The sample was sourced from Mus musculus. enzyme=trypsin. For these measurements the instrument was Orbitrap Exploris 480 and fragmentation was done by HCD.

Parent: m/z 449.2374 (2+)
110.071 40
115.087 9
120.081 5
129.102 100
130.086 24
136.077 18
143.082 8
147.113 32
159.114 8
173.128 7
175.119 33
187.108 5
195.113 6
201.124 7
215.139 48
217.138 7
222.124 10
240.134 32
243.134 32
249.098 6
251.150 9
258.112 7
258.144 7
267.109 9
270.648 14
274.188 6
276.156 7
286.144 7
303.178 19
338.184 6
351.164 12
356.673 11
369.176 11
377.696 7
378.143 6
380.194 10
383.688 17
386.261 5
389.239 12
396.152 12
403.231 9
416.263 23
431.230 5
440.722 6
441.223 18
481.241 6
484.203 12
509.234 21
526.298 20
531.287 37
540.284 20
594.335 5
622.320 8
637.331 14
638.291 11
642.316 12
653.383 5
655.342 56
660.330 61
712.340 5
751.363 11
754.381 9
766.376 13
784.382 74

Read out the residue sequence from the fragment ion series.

Precursor record: m/z 449.2374 | charge 2+ | neutral mass 896.460 Da.

Beginning at water plus a proton (19.018), read the y ions from the C-terminus:
y1 147.113: +128.095 = K
y2 276.156: +129.043 = E
y3 389.239: +113.083 = L/I
y4 526.298: +137.059 = H
y5 655.342: +129.044 = E
y6 784.382: +129.040 = E
From the last y ion to the whole peptide (MH+): 113.09 = L/I

Stepping through the b ions from the N-terminus, beginning from a proton (1.007):
b2 243.134: +242.127 = possibly E + L/I, or K + N
b4 509.234: +266.100 = possibly E + H
b5 622.320: +113.086 = L/I
b6 751.363: +129.043 = E
What remains between the final b ion and the whole peptide (MH+, less water)? 128.09 = K

The matching peptide is LEEHLEK; 896.460 Da is its calculated mass. Note that the steps do not separate L from I.

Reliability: near certain
Peak assignments:
110.071: Imm-H
129.102: y1-H2O
130.086: y1-NH3
147.113: y1
215.139: a2
243.134: b2
249.098: internal-EH-H2O
251.150: internal-HL
258.144: y2-H2O
267.109: internal-EH
276.156: y2
378.143: internal-EEH-H2O
380.194: internal-EHL
383.688: y6-H2O^2
389.239: y3
396.152: internal-EEH
440.722: p-NH3^2
481.241: a4
509.234: b4
526.298: y4
622.320: b5
637.331: y5-H2O
655.342: y5
751.363: b6
766.376: y6-H2O
784.382: y6